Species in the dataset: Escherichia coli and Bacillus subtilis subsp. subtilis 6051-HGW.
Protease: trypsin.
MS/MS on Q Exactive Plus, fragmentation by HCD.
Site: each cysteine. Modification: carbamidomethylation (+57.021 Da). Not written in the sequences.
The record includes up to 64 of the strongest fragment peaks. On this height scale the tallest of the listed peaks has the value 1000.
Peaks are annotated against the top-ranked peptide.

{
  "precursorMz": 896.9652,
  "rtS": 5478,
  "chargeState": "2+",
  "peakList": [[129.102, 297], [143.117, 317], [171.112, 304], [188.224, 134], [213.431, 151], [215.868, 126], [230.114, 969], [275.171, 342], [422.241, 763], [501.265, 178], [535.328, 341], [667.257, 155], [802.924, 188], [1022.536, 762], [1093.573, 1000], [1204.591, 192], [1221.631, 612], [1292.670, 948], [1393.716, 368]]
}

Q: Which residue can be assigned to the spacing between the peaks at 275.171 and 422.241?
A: Subtraction gives 147.070, which matches the residue mass of phenylalanine (F) (147.068).

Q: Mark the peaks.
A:
- y(3) +GAK, 275.171
- y(4) +F, 422.241
- y(5) +I, 535.328
- y(9), 1022.536
- y(10) +A, 1093.573
- y(11) +Q, 1221.631
- y(12) +A, 1292.670
- y(13) +T, 1393.716
- b(2) +AV, 171.112
- b(5) +TQT, 501.265
- y(1)-H2O, 129.102
- a(2), 143.117
- int. TQ, 230.114

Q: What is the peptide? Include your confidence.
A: AVTQTAQACDLVIFGAK
Confidence in the match: secure, 99%

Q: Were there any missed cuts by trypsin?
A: Zero missed sites.

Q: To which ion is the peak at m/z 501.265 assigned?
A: Ion b(5) is the peak at m/z 501.265: the first 5 residues (AVTQT), charge 1+.